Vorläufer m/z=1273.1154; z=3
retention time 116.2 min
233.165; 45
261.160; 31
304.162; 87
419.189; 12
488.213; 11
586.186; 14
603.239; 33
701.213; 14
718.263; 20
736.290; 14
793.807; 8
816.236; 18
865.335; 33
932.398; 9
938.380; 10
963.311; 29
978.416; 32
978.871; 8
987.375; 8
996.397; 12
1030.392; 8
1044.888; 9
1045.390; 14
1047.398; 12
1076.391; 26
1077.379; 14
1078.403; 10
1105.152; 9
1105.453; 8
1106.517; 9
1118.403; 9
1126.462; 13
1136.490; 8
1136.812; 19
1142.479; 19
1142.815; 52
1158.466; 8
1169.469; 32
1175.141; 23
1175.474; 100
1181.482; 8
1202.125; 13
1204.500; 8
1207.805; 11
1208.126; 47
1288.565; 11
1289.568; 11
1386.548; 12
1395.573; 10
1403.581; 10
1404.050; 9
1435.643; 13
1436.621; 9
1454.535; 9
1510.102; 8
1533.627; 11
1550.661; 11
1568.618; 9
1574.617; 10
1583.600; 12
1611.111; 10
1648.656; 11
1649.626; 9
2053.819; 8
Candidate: LFEDDDS[+79.9663]NEKLFDEEEDS[+79.9663]S[+79.9663]EKLFDDS[+79.9663]DER
Confidence in the match: 85%
Alternative assignments: none of these [15%]
Chemical formula: C146H217N35O77P4 | Theoretical neutral mass: 3816.3091 Da | Cleavages seen: 12 of 28 | Observed mass: 3816.324 Da | Order taken from the database: L1-F2, E3-L11, E14-E20, E28-R29
Fragment matches:
  233.17 a2
  261.16 b2
  304.16 y2
  419.19 y3
  488.21 y4-H3PO4
  586.19 y4
  603.24 y5-H3PO4
  701.21 y5
  718.26 y6-H3PO4
  816.24 y6
  865.34 y7-H3PO4
  963.31 y7
  978.42 y8-H3PO4
  1047.40 b9-H3PO4
  1076.39 y8
  1106.52 y9-H3PO4
  1175.47 b10-H3PO4
  1204.50 y9
  1288.57 b11-H3PO4
  1289.57 b11-H3PO4 iso1
  1386.55 b11
  1435.64 b12-H3PO4
  1533.63 b12
  1550.66 b13-H3PO4
  1648.66 b13

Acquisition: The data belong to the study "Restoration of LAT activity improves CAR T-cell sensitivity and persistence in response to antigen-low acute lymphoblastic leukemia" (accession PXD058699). The sample was sourced from Homo sapiens. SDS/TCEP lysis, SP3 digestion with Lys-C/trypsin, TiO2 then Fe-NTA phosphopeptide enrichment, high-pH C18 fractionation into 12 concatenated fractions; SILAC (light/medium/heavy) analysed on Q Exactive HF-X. Peptides were produced with trypsin as the protease. The spectra come from Q Exactive HF-X, and fragmentation was by HCD.